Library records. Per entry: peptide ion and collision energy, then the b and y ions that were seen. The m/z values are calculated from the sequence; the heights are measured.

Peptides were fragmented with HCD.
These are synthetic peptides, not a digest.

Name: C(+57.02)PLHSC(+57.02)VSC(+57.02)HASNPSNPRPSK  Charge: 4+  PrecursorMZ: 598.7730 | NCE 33
292.679	24 "y5++"
371.175	40 "b3"
508.234	22 "b4"
584.352	100 "y5"
619.747	30 "b10++"
655.265	40 "b11++"
698.394	83 "y6"
698.781	30 "b12++"
755.803	48 "b13++"

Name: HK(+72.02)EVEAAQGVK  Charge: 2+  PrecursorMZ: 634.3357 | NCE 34
147.113	100 "y1"
287.171	16 "y6++"
303.203	14 "y3"
338.182	66 "b2"
419.209	15 "b7++"
467.225	19 "b3"
502.298	16 "y5"
566.293	13 "b4"
573.336	15 "y6"
695.336	25 "b5"
702.378	21 "y7"
766.373	22 "b6"
801.446	25 "y8"
837.410	23 "b7"
930.489	61 "y9"
1022.490	19 "b9"
1130.605	47 "y10"

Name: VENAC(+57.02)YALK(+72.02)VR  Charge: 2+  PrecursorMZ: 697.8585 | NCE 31
175.119	41 "y1"
229.118	75 "b2"
274.187	35 "y2"
329.716	1 "y5++"
343.161	42 "b3"
411.248	1 "y6++"
414.198	22 "b4"
474.303	45 "y3"
587.388	44 "y4"
648.324	2 "y10++"
658.425	82 "y5"
821.488	100 "y6"
1052.556	1 "y8"
1295.641	1 "y10"

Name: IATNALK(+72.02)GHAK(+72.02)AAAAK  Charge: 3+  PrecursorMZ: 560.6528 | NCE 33
145.097	5 "y3++"
147.113	68 "y1"
185.128	66 "b2"
218.150	30 "y2"
286.176	7 "b3"
289.187	20 "y3"
360.224	12 "y4"
400.219	10 "b4"
420.240	11 "y8++"
431.261	14 "y5"
448.751	19 "y9++"
471.256	14 "b5"
548.809	71 "y10++"
605.351	63 "y11++"
631.377	17 "y6"
640.870	68 "y12++"
697.891	42 "y13++"
702.414	31 "y7"
748.415	69 "y14++"
783.934	58 "y15++"
839.473	26 "y8"
841.478	4 "b8"
896.495	100 "y9"
1096.611	62 "y10"
1209.695	18 "y11"
1280.732	5 "y12"

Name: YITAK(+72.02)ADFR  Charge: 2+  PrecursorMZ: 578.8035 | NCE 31
175.119	15 "y1"
277.155	18 "b2"
322.187	37 "y2"
354.687	3 "y5++"
378.202	5 "b3"
437.214	7 "y3"
440.730	3 "y7++"
508.251	13 "y4"
649.356	1 "b5"
708.367	19 "y5"
779.405	20 "y6"
835.420	1 "b7"
880.452	100 "y7"
993.536	3 "y8"